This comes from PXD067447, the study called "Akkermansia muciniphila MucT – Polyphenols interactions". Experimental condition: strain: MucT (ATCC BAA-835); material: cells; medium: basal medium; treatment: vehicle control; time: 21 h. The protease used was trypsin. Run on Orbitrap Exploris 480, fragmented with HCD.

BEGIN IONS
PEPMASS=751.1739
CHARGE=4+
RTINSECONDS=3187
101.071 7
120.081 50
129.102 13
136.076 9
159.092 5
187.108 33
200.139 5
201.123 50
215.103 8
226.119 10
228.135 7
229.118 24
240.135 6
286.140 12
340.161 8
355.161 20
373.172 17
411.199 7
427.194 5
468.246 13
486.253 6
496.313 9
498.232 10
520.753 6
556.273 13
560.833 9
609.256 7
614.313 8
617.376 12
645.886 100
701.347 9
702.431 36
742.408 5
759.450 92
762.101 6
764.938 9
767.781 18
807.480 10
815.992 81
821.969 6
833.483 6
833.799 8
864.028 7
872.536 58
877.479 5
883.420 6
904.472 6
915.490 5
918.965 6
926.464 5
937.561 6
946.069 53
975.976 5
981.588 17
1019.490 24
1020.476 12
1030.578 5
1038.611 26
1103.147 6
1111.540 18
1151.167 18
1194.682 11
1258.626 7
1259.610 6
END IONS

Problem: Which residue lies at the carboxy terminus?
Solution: Arginine, written R.

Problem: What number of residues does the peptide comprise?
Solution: Residue count: 27.

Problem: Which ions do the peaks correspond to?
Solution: 496.313 (y8++); 560.833 (y9++); 617.376 (y10++); 645.886 (y11++); 702.431 (y12++); 759.450 (y13++); 815.992 (y14++); 872.536 (y15++); 946.069 (y16++); 981.588 (y17++); 1038.611 (y18++); 1151.167 (y20++); 767.781 (y20+++); 1194.682 (y21++); 229.118 (b2); 286.140 (b3); 373.172 (b4); 486.253 (b5); 614.313 (b6); 701.347 (b7); 926.464 (b9); 1111.540 (b11); 807.480 (y14-NH3++); 864.028 (y15-NH3++); 937.561 (y16-NH3++); 355.161 (b4-H2O); 468.246 (b5-H2O); 201.123 (a2); 200.139 (int(LN-CO)); 226.119 (int(PQ)); 228.135 (int(LN)); 340.161 (int(PQN)); 411.199 (int(PQNA)); 427.194 (int(SPQN)); 101.071 (Q immonium); 120.081 (F immonium)

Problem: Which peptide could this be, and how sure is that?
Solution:
* DLGSIQSPQNAFLLNLGLETLHLRVPR 0.99

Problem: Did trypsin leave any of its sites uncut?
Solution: The peptide has 1, after R24.

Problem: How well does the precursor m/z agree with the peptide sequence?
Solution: The theoretical m/z is 751.1700, which gives an error of +5.2 ppm.

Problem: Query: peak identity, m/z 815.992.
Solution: m/z 815.992, ion y14++, the last 14 residues (LNLGLETLHLRVPR), charge 2+.